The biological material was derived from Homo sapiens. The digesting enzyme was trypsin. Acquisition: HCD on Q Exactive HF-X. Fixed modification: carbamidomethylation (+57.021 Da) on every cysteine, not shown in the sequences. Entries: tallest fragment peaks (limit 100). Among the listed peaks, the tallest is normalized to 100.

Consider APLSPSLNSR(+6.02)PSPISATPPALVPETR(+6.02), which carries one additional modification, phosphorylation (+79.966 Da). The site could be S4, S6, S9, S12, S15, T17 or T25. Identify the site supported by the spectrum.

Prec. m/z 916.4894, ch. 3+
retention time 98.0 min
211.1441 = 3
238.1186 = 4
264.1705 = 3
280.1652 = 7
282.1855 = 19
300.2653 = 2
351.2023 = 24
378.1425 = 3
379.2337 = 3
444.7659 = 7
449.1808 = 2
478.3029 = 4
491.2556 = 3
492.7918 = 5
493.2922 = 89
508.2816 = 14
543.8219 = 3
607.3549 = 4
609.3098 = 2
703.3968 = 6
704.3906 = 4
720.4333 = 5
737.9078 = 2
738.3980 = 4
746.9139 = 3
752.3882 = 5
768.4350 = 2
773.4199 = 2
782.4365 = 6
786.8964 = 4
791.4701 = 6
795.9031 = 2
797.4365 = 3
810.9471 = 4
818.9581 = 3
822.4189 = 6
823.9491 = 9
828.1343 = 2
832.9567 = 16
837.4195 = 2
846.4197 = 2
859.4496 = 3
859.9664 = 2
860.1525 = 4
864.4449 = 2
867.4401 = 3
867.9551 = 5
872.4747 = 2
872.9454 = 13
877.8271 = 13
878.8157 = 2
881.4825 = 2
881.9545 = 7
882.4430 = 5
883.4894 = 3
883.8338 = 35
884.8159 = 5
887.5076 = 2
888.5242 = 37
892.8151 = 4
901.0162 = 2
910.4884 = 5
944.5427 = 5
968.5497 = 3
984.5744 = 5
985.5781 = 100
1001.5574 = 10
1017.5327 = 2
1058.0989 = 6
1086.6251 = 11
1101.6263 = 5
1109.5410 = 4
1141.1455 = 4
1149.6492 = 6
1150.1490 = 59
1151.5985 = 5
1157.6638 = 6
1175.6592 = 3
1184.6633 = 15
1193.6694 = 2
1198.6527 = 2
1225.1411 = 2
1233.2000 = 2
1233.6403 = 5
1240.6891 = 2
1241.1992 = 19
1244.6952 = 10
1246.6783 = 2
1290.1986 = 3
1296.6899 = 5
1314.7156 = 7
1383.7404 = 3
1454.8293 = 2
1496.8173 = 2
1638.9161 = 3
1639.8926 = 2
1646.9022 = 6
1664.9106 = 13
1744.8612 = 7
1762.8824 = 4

Looking at b4 at 449.1808, y21++ at 1101.6263 and y22++ at 1150.1490, the match is with S4, not with S6. Putting the modification on S4 matches y19++ at 1001.5574, y20++ at 1058.0989 and y22++ at 1150.1490; putting it on S9 does not. Putting the modification on S4 matches y19++ at 1001.5574, y20++ at 1058.0989 and y22++ at 1150.1490; putting it on S12 does not. The modification resides on S4; written in full, APLS(+79.97)PSLNSR(+6.02)PSPISATPPALVPETR(+6.02).

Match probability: 0.99
Labelled peaks:
ion	m/z
y9	985.5781
y9++	493.2922
y22++	1150.1490
y8	888.5242
p-H3PO4+++	883.8338
b4-H3PO4	351.2023
y24-H3PO4++	1241.1992
b3	282.1855
b17-H3PO4++	832.9567
b24-H3PO4++	1184.6633
y4	508.2816
b17-H2O++	872.9454
b17-H3PO4	1664.9106
y10	1086.6251
y12	1244.6952
y19++	1001.5574
y8++	444.7659
b17++	881.9545
b17-H2O	1744.8612
y20++	1058.0989
y7	791.4701
y11	1157.6638
b16-H2O++	822.4189
b16-H3PO4++	782.4365
y21++	1101.6263
y18++	944.5427
b14++	752.3882
y6	720.4333
b24++	1233.6403
p-H2O+++	910.4884
y5	607.3549
b15-H2O++	786.8964
y16-H2O++	810.9471
y22-H2O++	1141.1455
y25+++	892.8151
int PPALV	478.3029
b17	1762.8824
b10	1109.5410
y4-NH3	491.2556
int PL	211.1441
b15-H3PO4++	746.9139
y16	1638.9161
y9-NH3	968.5497
y10++	543.8219
int PPAL	379.2337
y24++	1290.1986
b3-H2O	264.1705
int PLS(+79.97)	378.1425
b24-NH3++	1225.1411
y14	1454.8293
b15++	795.9031
y17++	901.0162
b4	449.1808
b18-H3PO4++	881.4825